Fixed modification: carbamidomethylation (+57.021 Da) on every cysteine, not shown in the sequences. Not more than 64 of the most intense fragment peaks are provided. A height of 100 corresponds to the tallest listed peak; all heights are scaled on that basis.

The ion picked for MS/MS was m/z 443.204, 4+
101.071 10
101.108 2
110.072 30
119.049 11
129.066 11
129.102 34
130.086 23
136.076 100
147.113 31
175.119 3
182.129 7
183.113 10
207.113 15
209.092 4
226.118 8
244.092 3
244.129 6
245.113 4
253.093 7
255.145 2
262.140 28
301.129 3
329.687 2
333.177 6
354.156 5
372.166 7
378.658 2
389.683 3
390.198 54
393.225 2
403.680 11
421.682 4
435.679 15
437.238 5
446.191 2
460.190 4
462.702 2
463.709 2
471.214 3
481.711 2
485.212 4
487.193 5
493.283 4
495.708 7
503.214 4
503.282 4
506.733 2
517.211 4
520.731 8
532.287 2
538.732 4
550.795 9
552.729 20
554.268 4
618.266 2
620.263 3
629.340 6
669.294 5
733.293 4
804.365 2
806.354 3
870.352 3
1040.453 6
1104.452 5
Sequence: AYHDM[+15.9949]REANYIGADK, 0.99
Elemental formula: C75H112N22O26S
Bond coverage: 10 of 14
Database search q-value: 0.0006
Observed mass: 1768.787 Da
What each peak is: 136.076 Imm-Y | 390.198 y4 | 129.102 y1-H2O | 147.113 y1 | 110.072 Imm-H | 262.140 y2 | 130.086 y1-NH3 | 552.729 b9++ | 207.113 a2 | 129.066 internal-GA | 101.071 internal-GA-CO | 253.093 internal-HD | 495.708 b8++ | 372.166 b3 | 244.129 y2-H2O | 1040.453 b9-CH4SO | 333.177 y3 | 1104.452 b9 | 354.156 b3-H2O | 487.193 b4 | 460.190 b7++ | 245.113 y2-NH3 | 503.282 y5 | 301.129 internal-YH | 244.092 internal-GAD | 101.108 Imm-K

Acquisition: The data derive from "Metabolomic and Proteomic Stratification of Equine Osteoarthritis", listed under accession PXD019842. The sample was obtained from Equus caballus. Sample details: material: synovial fluid; extract: ProteoMiner depleted. Protein cleavage by trypsin. For these measurements the instrument was Q Exactive.